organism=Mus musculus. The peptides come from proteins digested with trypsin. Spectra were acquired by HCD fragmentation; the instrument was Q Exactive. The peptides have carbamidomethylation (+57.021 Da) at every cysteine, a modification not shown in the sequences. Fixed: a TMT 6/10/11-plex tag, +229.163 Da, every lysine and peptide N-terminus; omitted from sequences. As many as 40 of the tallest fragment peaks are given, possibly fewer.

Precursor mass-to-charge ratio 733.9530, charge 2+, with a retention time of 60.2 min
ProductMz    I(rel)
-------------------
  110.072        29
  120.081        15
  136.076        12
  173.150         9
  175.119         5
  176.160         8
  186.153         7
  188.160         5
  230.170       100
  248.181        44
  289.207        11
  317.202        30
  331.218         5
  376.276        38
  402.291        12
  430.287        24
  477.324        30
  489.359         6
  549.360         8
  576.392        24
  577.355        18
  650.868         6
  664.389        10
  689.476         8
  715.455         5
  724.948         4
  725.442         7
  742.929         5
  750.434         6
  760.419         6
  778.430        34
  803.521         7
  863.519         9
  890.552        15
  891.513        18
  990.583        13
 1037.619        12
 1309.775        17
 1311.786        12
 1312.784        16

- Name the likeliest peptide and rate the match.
  #1 SLFSNIVTK 99%

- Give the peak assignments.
  m/z 230.170: intact tag
m/z 376.276: y1
m/z 778.430: b5
m/z 317.202: b1
m/z 477.324: y2
m/z 430.287: b2
m/z 576.392: y3
m/z 891.513: b6
m/z 577.355: b3
m/z 120.081: imm. F
m/z 890.552: y6
m/z 990.583: b7
m/z 402.291: a2
m/z 1037.619: y7
m/z 289.207: a1
m/z 664.389: b4
m/z 863.519: a6
m/z 549.360: a3
m/z 689.476: y4
m/z 725.442: precursor-NH3^2+
m/z 803.521: y5
m/z 750.434: a5
m/z 760.419: b5-H2O
m/z 724.948: precursor-H2O^2+

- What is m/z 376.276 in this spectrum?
  That peak, m/z 376.276, is y1: the last residue (K), charge 1+.

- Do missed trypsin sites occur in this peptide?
  There are none.

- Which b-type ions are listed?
  b1, b2, b3, b4, b5, b6 and b7.

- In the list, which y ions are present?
  y1, y2, y3, y4, y5, y6 and y7.